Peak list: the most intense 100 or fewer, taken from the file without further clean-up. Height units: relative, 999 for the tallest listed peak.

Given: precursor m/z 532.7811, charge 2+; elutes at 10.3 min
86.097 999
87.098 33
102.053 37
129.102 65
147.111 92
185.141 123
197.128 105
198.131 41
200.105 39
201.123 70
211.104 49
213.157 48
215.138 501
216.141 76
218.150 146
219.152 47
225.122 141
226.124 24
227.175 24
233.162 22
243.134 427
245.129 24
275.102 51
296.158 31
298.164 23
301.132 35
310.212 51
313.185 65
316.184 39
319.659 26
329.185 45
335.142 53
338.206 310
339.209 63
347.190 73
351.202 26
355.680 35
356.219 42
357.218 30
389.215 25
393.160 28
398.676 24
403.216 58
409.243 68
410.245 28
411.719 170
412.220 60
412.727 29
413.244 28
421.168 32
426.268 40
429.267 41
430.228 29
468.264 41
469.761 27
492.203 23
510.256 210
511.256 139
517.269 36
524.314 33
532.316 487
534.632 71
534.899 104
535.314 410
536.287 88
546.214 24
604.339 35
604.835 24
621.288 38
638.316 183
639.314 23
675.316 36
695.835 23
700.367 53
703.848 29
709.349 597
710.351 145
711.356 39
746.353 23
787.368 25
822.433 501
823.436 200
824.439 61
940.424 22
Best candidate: EIIAQYEAK - confident
Intensity explained: 69%
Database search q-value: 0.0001
Protein match: Transaldolase (tal, G4T0K0)
Location: 118-126
Species: Methylotuvimicrobium alcaliphilum
Precursor neutral mass: 1063.548 Da
Peak annotations:
147.111 → y1
218.150 → y2
347.190 → y3
510.256 → y4
638.316 → y5
319.659 → y5++
709.349 → y6
822.433 → y7
411.719 → y7++
468.264 → y8++
243.134 → b2
356.219 → b3
129.102 → y1-H2O
201.123 → y2-NH3
329.185 → y3-H2O
621.288 → y5-NH3
225.122 → b2-H2O
338.206 → b3-H2O
409.243 → b4-H2O
700.367 → b6-H2O
102.053 → a1
215.138 → a2
227.175 → int(II)
313.185 → int(IAQ)
421.168 → int(QYE)
426.268 → int(IIAQ)
86.097 → imm(L/I)
216.141 → a2 iso1
219.152 → y2 iso1
226.124 → b2-H2O iso1
339.209 → b3-H2O iso1
410.245 → b4-H2O iso1
412.220 → y7++ iso1
511.256 → y4 iso1
639.314 → y5 iso1
710.351 → y6 iso1
711.356 → y6 iso2
823.436 → y7 iso1
824.439 → y7 iso2

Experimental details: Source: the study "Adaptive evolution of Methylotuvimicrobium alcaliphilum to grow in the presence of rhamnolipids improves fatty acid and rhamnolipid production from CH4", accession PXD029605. organism=Methylotuvimicrobium alcaliphilum 20Z. Sample conditions: material: cells; medium: Pi medium with methane. Protease: trypsin. MS/MS acquired on 6550 iFunnel Q-TOF LC/MS.